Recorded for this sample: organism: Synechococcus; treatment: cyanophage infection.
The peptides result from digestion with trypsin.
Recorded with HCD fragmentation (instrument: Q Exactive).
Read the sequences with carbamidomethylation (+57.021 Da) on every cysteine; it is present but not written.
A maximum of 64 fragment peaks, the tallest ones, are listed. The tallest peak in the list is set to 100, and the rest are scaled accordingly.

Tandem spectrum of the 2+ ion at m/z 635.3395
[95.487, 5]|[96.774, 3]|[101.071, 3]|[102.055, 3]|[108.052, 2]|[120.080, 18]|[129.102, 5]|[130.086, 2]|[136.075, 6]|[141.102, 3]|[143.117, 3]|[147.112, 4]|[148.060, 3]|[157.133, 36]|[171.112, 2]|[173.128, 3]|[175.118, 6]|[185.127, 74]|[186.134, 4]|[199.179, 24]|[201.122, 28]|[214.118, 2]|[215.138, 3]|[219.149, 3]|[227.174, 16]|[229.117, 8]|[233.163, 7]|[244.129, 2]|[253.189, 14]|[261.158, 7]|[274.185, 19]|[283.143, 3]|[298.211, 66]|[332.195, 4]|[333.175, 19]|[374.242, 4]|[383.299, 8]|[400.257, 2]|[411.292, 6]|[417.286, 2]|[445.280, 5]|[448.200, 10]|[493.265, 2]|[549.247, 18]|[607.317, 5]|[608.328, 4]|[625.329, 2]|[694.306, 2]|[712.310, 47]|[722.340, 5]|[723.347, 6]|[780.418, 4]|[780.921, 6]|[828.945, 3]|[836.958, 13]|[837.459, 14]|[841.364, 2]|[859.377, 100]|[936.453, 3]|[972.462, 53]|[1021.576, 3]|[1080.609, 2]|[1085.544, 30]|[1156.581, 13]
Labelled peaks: 147.112 [y1], 333.175 [y3], 448.200 [y4], 549.247 [y5], 712.310 [y6], 859.377 [y7], 972.462 [y8], 1085.544 [y9], 1156.581 [y10], 185.127 [b2], 298.211 [b3], 411.292 [b4], 129.102 [y1-H2O], 130.086 [y1-NH3], 694.306 [y6-H2O], 841.364 [y7-H2O], 157.133 [a2], 383.299 [a4], 199.179 [int. LL-CO], 227.174 [int. LL], 233.163 [int. LF-CO], 261.158 [int. LF], 374.242 [int. LLF], 445.280 [int. ALLF], 102.055 [imm. E], 120.080 [imm. F], 136.075 [imm. Y]
What it could be: {"LALLFYTDGEK": "likely, 65%", "IALLFYTDGEK": "unlikely, 35%"}
The sequence fits with Ile and with Leu.